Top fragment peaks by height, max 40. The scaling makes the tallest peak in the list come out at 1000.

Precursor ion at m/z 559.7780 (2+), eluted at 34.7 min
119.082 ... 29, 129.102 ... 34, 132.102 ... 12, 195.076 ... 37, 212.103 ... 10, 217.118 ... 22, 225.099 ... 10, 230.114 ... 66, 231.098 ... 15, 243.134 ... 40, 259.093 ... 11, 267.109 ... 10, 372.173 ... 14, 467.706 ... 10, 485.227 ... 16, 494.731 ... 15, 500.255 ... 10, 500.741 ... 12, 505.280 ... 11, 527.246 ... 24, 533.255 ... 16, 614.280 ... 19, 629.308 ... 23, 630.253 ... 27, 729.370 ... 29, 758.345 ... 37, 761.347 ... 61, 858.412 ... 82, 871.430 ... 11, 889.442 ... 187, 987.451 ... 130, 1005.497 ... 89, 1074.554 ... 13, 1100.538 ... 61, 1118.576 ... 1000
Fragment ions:
132.102 y1 +I
527.246 y4 +HEE
614.280 y5 +S
761.347 y6 +F
889.442 y7 +K
230.114 b2 +TQ
505.280 b4 +KF
729.370 b6 +SH
858.412 b7 +E
987.451 b8 +E
243.134 y2-H2O
372.173 y3-H2O
871.430 y7-H2O
500.741 y8-NH3++
212.103 b2-H2O
485.227 b8-H2O++
First choice: TQKFSHEEI
Confidence in the match: 0.99
Modifications: none
Monoisotopic mass: 1117.5404 Da
Bonds covered: 7 of 8
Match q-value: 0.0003
Protein: Fructose-bisphosphate aldolase A (ALDOA, P04075)
Taxon: Homo sapiens
Measured neutral mass: 1117.541 Da

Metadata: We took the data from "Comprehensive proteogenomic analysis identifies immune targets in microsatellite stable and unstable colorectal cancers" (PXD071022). Organism of origin: Homo sapiens. Recorded for this sample: material: primary tumor tissue (colon); clinical group: colorectal adenocarcinoma; extract: HLA class I peptides (W6/32 immunoprecipitation). No digest: the peptides were measured without adding a protease. Acquisition instrument: Orbitrap Ascend.